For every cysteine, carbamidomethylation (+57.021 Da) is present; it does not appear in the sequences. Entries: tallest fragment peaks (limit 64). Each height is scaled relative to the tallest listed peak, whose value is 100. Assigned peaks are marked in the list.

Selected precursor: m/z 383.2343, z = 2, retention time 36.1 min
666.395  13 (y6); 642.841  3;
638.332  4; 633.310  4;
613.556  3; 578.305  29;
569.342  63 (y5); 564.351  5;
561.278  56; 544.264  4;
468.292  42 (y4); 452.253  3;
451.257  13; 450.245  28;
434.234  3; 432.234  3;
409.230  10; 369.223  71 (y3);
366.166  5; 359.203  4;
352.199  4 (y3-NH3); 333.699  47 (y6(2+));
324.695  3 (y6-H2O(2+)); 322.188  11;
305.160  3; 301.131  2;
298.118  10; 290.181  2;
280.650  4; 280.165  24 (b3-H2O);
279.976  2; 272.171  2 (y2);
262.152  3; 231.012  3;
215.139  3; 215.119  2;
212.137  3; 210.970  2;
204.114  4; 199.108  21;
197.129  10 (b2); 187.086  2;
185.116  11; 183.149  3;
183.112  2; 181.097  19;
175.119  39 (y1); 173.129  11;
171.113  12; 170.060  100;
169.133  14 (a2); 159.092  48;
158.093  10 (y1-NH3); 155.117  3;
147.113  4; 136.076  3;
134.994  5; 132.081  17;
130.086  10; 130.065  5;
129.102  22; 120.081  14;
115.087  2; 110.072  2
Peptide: VPTVPPR, 99%
Formula: C35H60N10O9
Theoretical neutral mass: 764.4545 Da
Explained intensity: 38%
Bonds covered: 6 of 6
Residues the ladder does not order: none

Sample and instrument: Sample: Homo sapiens. Digestion protease: trypsin. Fragmentation: HCD.